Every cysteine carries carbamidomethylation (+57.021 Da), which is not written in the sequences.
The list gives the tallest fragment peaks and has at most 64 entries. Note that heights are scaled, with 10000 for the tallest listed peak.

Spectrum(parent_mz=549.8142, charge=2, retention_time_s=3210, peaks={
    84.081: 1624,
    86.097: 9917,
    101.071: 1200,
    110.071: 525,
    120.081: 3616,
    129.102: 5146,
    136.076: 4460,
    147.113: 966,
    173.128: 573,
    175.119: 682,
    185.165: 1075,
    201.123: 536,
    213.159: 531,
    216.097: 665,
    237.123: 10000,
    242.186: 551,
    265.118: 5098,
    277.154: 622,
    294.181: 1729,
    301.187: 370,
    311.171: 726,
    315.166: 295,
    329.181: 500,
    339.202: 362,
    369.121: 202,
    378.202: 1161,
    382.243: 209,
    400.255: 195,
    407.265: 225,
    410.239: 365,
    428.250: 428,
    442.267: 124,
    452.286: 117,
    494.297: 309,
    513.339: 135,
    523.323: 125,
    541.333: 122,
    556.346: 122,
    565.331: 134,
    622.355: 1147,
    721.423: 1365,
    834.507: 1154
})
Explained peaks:
294.181 y2
407.265 y3
494.297 y4
565.331 y5
622.355 y6
721.423 y7
834.507 y8
265.118 b2
378.202 b3
277.154 y2-NH3
237.123 a2
173.128 int SI-CO
185.165 int LV-CO
201.123 int SI
213.159 int LV
216.097 int GAS
242.186 int IK
315.166 int VGAS
329.181 int GASI
400.255 int ASIK
84.081 K-NH3 immonium
86.097 L/I immonium
120.081 F immonium
136.076 Y immonium
Rank 1: TYLVGASIKF (confidence 99%)
Monoisotopic mass: 1097.6121 Da
Residues the ladder does not order: T1-Y2, K9-F10

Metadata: Proteins were proteolysed with trypsin. Instrument = Q Exactive HF.